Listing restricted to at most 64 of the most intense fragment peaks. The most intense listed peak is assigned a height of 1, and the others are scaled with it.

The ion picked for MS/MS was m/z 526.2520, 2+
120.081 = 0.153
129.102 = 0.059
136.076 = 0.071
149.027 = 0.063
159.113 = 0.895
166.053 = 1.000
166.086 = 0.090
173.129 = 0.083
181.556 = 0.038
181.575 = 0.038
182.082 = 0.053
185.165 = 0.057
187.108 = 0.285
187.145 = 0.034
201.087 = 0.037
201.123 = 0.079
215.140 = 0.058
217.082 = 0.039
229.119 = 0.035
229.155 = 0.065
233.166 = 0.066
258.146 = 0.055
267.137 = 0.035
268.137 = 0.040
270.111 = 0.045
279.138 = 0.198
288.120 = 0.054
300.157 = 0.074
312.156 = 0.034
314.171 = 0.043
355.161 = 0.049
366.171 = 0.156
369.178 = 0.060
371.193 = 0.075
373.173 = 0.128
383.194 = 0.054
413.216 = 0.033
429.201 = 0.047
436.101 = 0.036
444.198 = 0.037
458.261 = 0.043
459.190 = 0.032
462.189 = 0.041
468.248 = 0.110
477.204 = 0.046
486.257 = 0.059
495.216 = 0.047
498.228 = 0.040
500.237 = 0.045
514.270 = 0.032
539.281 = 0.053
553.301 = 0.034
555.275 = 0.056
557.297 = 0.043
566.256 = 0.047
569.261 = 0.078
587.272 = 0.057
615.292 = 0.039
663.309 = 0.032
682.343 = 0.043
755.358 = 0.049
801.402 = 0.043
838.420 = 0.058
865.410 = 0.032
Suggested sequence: SVADLAESIM(ox), probability 99%
Elemental formula: C43H74N10O18S | Calculated monoisotopic mass: 1050.4903 Da | Precursor error: -0.8 ppm | Backbone bonds with an ion: 8 of 9 | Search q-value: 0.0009 | Taxon: Homo sapiens | Measured neutral mass: 1050.489 Da | Peptide ends: one end was not made by the enzyme | Order taken from the database: S1-V2
Assigned peaks: 159.113 a2; 166.053 y1; 173.129 SI-CO internal; 187.108 b2; 201.087 AE internal; 201.123 SI internal; 215.140 y2-CH4SO; 217.082 ES internal; 229.119 DL internal; 258.146 b3; 270.111 AES-H2O internal; 279.138 y2; 288.120 AES internal; 300.157 ADL internal; 314.171 LAE internal; 355.161 b4-H2O; 366.171 y3; 371.193 ADLA internal; 373.173 b4; 429.201 DLAE internal; 458.261 a5; 468.248 b5-H2O; 477.204 y4-H2O; 486.257 b5; 495.216 y4; 539.281 b6-H2O; 557.297 b6; 566.256 y5; 755.358 b8-H2O; 801.402 y8-CH4SO; 865.410 y8

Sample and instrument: The sample material stems from Homo sapiens. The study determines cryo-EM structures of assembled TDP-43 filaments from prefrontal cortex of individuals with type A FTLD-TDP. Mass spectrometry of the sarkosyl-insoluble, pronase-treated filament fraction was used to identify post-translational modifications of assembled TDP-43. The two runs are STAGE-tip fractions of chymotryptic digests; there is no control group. The enzyme used for digestion was chymotrypsin. Spectra were acquired by HCD fragmentation; the instrument was Orbitrap Eclipse.